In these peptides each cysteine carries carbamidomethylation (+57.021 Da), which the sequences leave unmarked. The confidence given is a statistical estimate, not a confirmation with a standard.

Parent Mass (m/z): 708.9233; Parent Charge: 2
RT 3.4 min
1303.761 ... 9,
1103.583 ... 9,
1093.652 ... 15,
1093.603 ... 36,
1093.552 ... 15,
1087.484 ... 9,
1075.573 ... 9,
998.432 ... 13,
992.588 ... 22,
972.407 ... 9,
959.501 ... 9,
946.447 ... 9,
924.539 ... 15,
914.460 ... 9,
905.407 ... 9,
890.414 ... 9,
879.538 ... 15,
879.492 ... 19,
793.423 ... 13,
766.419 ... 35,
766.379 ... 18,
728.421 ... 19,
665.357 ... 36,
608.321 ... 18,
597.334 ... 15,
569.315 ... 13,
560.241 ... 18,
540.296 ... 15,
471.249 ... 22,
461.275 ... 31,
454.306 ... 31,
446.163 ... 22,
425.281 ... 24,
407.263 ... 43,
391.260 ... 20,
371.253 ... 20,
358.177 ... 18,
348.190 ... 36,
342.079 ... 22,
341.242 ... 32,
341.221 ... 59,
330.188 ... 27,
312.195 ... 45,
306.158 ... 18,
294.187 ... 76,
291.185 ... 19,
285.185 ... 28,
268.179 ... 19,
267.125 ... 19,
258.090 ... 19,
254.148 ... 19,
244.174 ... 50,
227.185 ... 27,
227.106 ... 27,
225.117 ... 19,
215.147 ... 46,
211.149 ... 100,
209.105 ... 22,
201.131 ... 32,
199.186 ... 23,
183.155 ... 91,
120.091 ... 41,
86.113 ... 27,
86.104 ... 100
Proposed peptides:
1. IPITLITGFLGSGK (99%)
Explained intensity: 38%
Bond coverage: 10 of 13
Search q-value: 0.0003
Fragment matches:
a2	183.16
b2	211.15
int(PIT-H2O)	294.19
int(PIT)	312.20
y4-H2O	330.19
y4	348.19
b4-H2O	407.26
b4	425.28
y5	461.28
y6	608.32
y7	665.36
y8	766.42
y9	879.49
y10	992.59
y11-H2O	1075.57
y11	1093.60
y13	1303.76

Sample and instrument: Conditions of this sample: organism: Helicobacter pylori. Enzyme: trypsin.